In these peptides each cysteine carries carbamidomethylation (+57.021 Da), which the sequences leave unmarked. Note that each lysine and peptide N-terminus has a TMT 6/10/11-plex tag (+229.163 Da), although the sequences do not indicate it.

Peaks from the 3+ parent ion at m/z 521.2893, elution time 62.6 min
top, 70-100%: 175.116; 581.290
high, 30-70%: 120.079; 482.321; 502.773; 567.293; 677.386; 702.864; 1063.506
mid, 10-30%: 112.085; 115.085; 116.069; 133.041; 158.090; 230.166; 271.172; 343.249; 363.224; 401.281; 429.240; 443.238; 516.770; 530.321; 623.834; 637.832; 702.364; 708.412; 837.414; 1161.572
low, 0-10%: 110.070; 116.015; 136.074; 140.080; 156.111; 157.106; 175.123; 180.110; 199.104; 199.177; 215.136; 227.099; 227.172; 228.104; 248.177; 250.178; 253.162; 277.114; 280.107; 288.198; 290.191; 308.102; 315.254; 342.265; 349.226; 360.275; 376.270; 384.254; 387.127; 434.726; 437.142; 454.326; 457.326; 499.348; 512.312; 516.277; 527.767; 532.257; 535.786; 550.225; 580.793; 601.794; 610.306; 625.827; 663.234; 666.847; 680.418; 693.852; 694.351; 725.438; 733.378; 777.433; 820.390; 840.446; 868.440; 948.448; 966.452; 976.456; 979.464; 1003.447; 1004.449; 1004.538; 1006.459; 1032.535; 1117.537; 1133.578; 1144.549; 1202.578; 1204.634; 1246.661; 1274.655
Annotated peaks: y1 +R 175.116, y2 +L 288.198, y3 +L 401.281, y4 +E 530.321, y5 +F 677.386, y6 +C 837.414, y7 +E 966.452, y8 +P 1063.506, y8^2 532.257, y9^2 +R 610.306, b1 +I 343.249, b2 +R 499.348, b2^2 250.178, b4 +PE 725.438, b4^2 363.224, b5^2 +C 443.238, b6 +F 1032.535, b6^2 516.770, b7 +E 1161.572, b7^2 581.290, b8 +L 1274.655, b8^2 637.832, y1-H2O 157.106, y1-NH3 158.090, y2-NH3 271.172, y3-NH3 384.254, y4-H2O 512.312, y6-NH3 820.390, y7-H2O 948.448, y9-NH3 1202.578, y9-NH3^2 601.794, b2-NH3 482.321, b3-NH3^2 290.191, b4-NH3 708.412, b5-NH3 868.440, b5-NH3^2 434.726, b7-NH3 1144.549, a1 315.254, a6 1004.538, a7 1133.578, a8 1246.661, int. PE-CO 199.104, int. LL-CO 199.177, int. PE 227.099, int. LL 227.172, int. FE 277.114, int. CF-CO 280.107, int. CF 308.102, int. PEC 387.127, int. ECF 437.142, int. CFEL 550.225, int. PECFE 663.234, imm(R-NH3) 112.085, imm(F) 120.079, imm(C(cam)) 133.041, intact tag 230.166
Peptide call: IRPECFELLR, probability 99%
Modifications: only the fixed ones | Elemental formula: C67[13C]4H117N18[15N]O18S | Calculated mass: 1560.8649 Da | Precursor mass error: -12.1 ppm | Share of listed intensity explained: 70% | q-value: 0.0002 | Protein match: Ribosomal protein S6 kinase beta-1 (Rps6kb1, Q8BSK8) | Location: 86-95 | Organism: Mus musculus | Residues whose order the peaks leave open: none

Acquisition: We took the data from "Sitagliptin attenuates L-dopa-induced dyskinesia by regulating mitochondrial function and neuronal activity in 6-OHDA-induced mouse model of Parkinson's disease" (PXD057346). Species sampled: Mus musculus. Conditions of this sample: run type: fraction series; material: striatum; mixed conditions: vehicle + L-dopa and sitagliptin + L-dopa; fraction: fraction 11. The proteins underwent trypsin digestion. How were the spectra acquired? On Orbitrap Exploris 240, using HCD.